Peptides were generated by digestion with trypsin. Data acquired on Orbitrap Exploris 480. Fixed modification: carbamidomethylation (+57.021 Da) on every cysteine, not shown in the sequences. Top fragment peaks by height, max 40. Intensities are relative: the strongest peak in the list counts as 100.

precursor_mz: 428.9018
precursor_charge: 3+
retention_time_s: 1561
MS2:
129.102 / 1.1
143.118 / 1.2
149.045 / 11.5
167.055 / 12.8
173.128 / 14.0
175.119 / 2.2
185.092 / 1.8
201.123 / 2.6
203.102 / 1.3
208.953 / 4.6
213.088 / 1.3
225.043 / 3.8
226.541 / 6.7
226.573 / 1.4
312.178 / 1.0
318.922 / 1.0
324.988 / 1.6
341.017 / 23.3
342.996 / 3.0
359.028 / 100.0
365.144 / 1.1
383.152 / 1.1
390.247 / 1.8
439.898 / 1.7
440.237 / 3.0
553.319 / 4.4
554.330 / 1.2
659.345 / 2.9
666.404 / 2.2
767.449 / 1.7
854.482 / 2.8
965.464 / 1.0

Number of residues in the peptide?
The peptide has 11 residues.

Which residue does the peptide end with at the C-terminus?
Arginine [R].

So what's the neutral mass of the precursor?
It comes to 1283.684 Da, via (m/z − 1.00728) × 3.

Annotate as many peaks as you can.
y1 at 175.119, y2 at 312.178, y3 at 440.237, y4 at 553.319, y5 at 666.404, y6 at 767.449, y7 at 854.482, b2 at 201.123, a2 at 173.128

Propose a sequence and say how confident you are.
{"TVETSTLLQHR": "99%"}

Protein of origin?
Diphosphomevalonate decarboxylase (DAEQUDRAFT_723847, A0A165SB91, Daedalea quercina), residues 216 to 226; the same sequence is also encoded elsewhere (other genes: 1).